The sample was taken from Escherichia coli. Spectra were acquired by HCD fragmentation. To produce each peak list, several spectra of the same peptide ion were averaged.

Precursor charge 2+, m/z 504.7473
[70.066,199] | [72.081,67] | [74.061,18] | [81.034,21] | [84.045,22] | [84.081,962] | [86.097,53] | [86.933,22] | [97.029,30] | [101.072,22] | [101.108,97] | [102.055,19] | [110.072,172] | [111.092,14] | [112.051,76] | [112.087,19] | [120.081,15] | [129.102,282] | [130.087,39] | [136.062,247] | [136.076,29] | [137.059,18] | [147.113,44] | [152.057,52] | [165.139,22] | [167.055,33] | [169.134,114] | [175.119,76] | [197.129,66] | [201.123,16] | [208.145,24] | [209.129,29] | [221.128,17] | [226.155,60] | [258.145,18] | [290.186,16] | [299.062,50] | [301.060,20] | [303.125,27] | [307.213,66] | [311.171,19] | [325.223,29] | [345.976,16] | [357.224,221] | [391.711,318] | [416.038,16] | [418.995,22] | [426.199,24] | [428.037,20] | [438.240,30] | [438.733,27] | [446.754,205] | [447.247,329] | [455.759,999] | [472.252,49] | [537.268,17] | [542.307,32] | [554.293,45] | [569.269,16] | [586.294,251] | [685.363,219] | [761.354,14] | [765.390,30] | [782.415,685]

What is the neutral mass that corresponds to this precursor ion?
1007.480 Da, i.e. (m/z − 1.00728) × 2.

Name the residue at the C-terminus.
Arginine (R)

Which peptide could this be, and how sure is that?
KPVNDLS[+79.9663]R
Match confidence: firm

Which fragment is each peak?
175.119 y1; 226.155 b2; 325.223 b3; 554.293 b5; 357.224 y3-H3PO4; 472.252 y4-H3PO4; 586.294 y5-H3PO4; 685.363 y6-H3PO4; 782.415 y7-H3PO4; 391.711 y7-H3PO4++; 208.145 b2-H2O; 209.129 b2-NH3; 307.213 b3-H2O; 537.268 b5-NH3; 101.108 a1; 455.759 precursor-H3PO4++; 169.134 PV-CO internal; 197.129 PV internal; 311.171 PVN internal; 426.199 PVND internal; 70.066 immonium P; 72.081 immonium V; 84.081 immonium K-NH3; 86.097 immonium L/I; 112.087 immonium R-NH3

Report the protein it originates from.
Phosphate acetyltransferase (pta, P0A9M8), residues 685 to 692.